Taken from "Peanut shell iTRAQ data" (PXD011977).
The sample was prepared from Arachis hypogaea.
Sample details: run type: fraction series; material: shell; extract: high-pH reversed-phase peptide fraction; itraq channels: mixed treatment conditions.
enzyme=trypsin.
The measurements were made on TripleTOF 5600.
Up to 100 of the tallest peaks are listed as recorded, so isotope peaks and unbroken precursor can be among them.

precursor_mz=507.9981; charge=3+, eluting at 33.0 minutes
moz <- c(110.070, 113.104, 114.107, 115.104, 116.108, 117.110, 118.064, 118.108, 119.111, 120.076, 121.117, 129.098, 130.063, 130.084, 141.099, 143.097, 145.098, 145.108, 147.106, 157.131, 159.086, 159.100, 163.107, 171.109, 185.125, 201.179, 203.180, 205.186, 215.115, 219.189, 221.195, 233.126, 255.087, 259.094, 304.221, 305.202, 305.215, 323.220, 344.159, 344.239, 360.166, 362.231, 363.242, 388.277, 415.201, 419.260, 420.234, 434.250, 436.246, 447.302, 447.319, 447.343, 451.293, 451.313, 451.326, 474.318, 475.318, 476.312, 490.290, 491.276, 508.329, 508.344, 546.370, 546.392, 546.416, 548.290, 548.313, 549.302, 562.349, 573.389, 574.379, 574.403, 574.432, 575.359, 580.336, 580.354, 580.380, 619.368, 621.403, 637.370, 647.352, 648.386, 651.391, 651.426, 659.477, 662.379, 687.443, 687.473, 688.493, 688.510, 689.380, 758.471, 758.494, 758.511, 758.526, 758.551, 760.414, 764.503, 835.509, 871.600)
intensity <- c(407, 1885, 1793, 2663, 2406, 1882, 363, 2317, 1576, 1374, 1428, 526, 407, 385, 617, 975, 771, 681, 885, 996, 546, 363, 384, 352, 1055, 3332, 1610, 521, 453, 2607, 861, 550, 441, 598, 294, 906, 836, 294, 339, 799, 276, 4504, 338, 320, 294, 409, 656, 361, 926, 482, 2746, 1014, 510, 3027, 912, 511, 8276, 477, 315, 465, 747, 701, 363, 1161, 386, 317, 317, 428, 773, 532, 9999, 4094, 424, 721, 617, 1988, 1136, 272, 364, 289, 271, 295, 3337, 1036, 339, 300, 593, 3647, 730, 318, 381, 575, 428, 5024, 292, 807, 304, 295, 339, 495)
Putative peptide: (+304.21)-GLVLALAEK(+304.21)
Est. probability: 99%
Modified residues: an iTRAQ 8-plex tag on the N-terminus and an iTRAQ 8-plex tag on K9; Calculated mass: 1520.9751 Da; Intensity explained: 56%; Bond coverage: 8 of 8; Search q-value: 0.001
Peaks accounted for:
451.313	y(1)
580.354	y(2)
651.391	y(3)
835.509	y(5)
362.231	b(1)
475.318	b(2)
574.379	b(3)
687.473	b(4)
758.511	b(5)
871.600	b(6)
562.349	y(2)-H2O
447.319	a(2)
546.392	a(3)
157.131	int. LA-CO
185.125	int. LA
113.104	reporter
114.107	reporter
115.104	reporter
116.108	reporter
117.110	reporter
118.108	reporter
119.111	reporter
121.117	reporter